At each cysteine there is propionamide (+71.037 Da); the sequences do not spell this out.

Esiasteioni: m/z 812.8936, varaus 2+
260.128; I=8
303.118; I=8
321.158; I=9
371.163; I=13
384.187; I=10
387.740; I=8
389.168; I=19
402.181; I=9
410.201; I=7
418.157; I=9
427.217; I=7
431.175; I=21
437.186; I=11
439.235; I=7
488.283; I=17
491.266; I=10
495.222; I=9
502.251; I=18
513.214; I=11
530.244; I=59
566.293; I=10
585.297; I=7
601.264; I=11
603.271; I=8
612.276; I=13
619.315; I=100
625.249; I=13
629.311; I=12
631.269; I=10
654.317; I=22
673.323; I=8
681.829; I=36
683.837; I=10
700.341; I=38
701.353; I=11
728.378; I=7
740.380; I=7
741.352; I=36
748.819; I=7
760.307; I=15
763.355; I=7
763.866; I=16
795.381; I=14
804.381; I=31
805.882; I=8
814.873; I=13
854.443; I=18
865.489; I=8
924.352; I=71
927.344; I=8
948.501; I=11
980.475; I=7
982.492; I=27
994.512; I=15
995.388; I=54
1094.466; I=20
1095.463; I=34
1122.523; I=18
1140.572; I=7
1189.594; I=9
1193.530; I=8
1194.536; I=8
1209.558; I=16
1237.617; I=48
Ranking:
- VYCGHEYTINNLK: 0.90
Intensity explained: 16%
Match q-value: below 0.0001
Peak labels: 437.186 = b3; 488.283 = y4; 566.293 = y9^2+; 603.271 = a5; 631.269 = b5; 673.323 = y11-NH3^2+; 681.829 = y11^2+; 760.307 = b6; 763.355 = y12^2+; 804.381 = p-NH3^2+; 865.489 = y7; 994.512 = y8
Likely also present: AGCQVVAPSDMM(+15.99)DGR (2+, m/z 812.35): 629.311 = b6; 700.341 = b7; 924.352 = y8; 995.388 = y9; 1094.466 = y10; 1193.530 = y11

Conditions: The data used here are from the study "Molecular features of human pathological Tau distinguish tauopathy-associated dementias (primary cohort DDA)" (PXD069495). Origin (species): Homo sapiens. Experimental condition: material: cerebral cortex; clinical group: Alzheimer disease; extract: sarkosyl-insoluble fraction. Digestion protease: trypsin. What were the spectra measured on? timsTOF Pro.